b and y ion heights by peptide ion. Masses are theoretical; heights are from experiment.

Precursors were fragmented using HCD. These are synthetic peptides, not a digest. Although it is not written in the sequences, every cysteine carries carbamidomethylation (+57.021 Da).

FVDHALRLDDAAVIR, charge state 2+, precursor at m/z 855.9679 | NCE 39
529.346	100 (y5)
175.119	93 (y1)
675.386	73 (y12++)
644.373	39 (y6)
1182.590	31 (b10)
591.799	30 (b10++)
570.267	24 (b5)
627.317	24 (b11++)
872.484	21 (y8)
499.230	18 (b4)
1067.563	15 (b9)
662.836	13 (b12++)
759.400	13 (y7)
288.203	12 (y2)
1324.664	11 (b12)
683.351	9 (b6)
247.144	7 (b2)
1253.627	6 (b11)
1423.733	6 (b13)
387.271	5 (y3)
458.309	5 (y4)
606.857	5 (y11++)
839.452	5 (b7)
534.285	4 (b9++)
362.171	3 (b3)
420.230	2 (b7++)
712.370	2 (b13++)
952.536	2 (b8)
514.796	1 (y9++)
732.900	1 (y13++)
1536.817	1 (b14)

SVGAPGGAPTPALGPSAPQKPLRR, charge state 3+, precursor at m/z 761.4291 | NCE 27
984.560	100 (y20++)
843.494	34 (y16++)
244.129	27 (b3)
315.166	15 (b4)
1048.590	11 (y22++)
936.034	10 (y19++)
187.108	8 (b2)
907.523	6 (y18++)
744.444	4 (y14++)
879.013	3 (y17++)
976.534	2 (b22++)
597.299	1 (b8)

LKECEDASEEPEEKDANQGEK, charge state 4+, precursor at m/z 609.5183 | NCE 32
622.791	100 (y11++)
795.350	30 (y14++)
415.530	19 (y11+++)
775.329	17 (b6)
751.834	12 (y13++)
761.342	12 (y7)
687.313	11 (y12++)
846.366	9 (b7)
889.437	8 (y8)
1018.480	8 (y9)
388.168	7 (b6++)
509.744	7 (y9++)
646.315	7 (y6)
830.868	7 (y15++)
333.177	6 (y3)
1244.575	6 (y11)
147.113	5 (y1)
242.186	5 (b2)
574.265	5 (y10++)
933.398	5 (b8)
575.278	4 (y5)
660.302	4 (b5)
774.661	4 (y20+++)
1062.441	4 (b9)
371.229	3 (b3)
445.222	3 (y8++)
461.235	3 (y4)
531.260	3 (b4)
1147.523	3 (y10)
276.155	2 (y2)
423.687	2 (b7++)
467.203	2 (b8++)
888.382	2 (y16++)
1191.483	2 (b10)
531.724	1 (b9++)

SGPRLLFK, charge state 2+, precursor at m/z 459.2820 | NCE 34
624.383	100 (b6)
147.113	60 (y1)
771.451	60 (b7)
294.181	30 (y2)
511.299	26 (b5)
398.215	20 (b4)
415.766	8 (y7++)
773.503	8 (y6)
387.255	7 (y6++)
145.061	5 (b2)
407.265	5 (y3)
312.695	3 (b6++)
830.525	3 (y7)
256.153	2 (b5++)
520.349	2 (y4)

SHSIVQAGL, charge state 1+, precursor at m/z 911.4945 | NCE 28
524.283	100 (b5)
723.378	87 (b7)
652.341	81 (b6)
425.214	75 (b4)
312.130	62 (b3)
225.098	42 (b2)
780.400	27 (b8)
388.219	12 (y4)
487.287	11 (y5)
687.404	5 (y7)

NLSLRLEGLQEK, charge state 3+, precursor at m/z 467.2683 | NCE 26
586.835	100 (y10++)
543.319	11 (y9++)
643.377	10 (y11++)
228.134	6 (b2)
574.320	6 (y5)
147.113	3 (y1)
276.155	2 (y2)
404.214	2 (y3)
486.777	2 (y8++)
826.478	2 (b7)
517.298	1 (y4)
697.436	1 (b6)
703.362	1 (y6)
816.446	1 (y7)

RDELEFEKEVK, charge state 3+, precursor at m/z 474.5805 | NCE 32
401.178	100 (b3)
514.262	92 (b4)
643.305	87 (b5)
588.780	42 (b9++)
246.181	41 (y2)
147.113	38 (y1)
632.361	29 (y5)
779.430	29 (y6)
503.319	27 (y4)
390.219	26 (y6++)
919.416	23 (b7)
790.373	18 (b6)
272.135	15 (b2)
375.224	13 (y3)
638.314	9 (b10++)
908.472	7 (y7)
252.163	3 (y4++)
454.740	3 (y7++)
1047.510	3 (b8)
322.156	2 (b5++)
511.282	2 (y8++)
524.259	2 (b8++)
316.684	1 (y5++)
575.803	1 (y9++)

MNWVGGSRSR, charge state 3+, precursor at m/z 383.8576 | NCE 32
452.741	100 (y8++)
359.701	95 (y7++)
509.762	95 (y9++)
310.167	78 (y6++)
619.327	42 (y6)
175.119	26 (y1)
246.091	21 (b2)
718.395	20 (y7)
562.306	12 (y5)
262.151	10 (y2)
281.656	5 (y5++)
432.170	2 (b3)

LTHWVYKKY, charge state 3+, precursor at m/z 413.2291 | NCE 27
562.798	100 (y8++)
512.274	65 (y7++)
886.482	19 (y6)
310.176	16 (y2)
601.334	12 (y4)
700.403	8 (y5)
215.139	7 (b2)
438.271	7 (y3)
443.745	6 (y6++)
352.198	5 (b3)
182.081	4 (y1)
301.171	3 (y4++)
528.803	3 (b8++)
637.346	3 (b5)
350.705	1 (y5++)

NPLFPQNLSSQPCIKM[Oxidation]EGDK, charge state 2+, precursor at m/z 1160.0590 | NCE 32
325.187	100 (b3)
212.103	42 (b2)
924.435	42 (y16++)
1093.502	39 (y9)
1847.863	37 (y16)
472.255	36 (b4)
1029.493	23 (b18++)
997.969	21 (y17++)
1395.624	16 (y12)
595.239	11 (y5)
723.334	10 (y6)
1103.038	9 (y19++)
1308.592	8 (y11)
319.161	6 (y3)
1226.616	5 (b11)
1508.708	5 (y13)
1994.931	5 (y17)
448.204	4 (y4)
697.367	4 (b6)
1622.751	4 (y14)
836.418	3 (y7)
996.449	3 (y8)
1054.511	3 (y18++)
811.410	2 (b7)
811.879	2 (y14++)
1221.560	2 (y10)

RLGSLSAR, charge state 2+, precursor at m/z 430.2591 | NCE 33
175.119	100 (y1)
703.410	61 (y7)
590.326	57 (y6)
614.362	31 (b6)
685.399	31 (b7)
527.330	26 (b5)
414.246	12 (b4)
246.156	8 (y2)
533.304	7 (y5)
270.192	3 (b2)
307.685	3 (b6++)

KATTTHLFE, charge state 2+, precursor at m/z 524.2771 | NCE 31
295.129	100 (y2)
377.216	81 (b7++)
320.674	64 (b6++)
640.341	64 (b6)
753.425	55 (b7)
450.751	41 (b8++)
919.452	32 (y8)
848.415	30 (y7)
148.060	18 (y1)
200.139	14 (b2)
545.272	13 (y4)
408.213	8 (y3)
503.282	7 (b5)
646.320	7 (y5)
747.367	7 (y6)
301.187	5 (b3)
900.494	3 (b8)
402.235	2 (b4)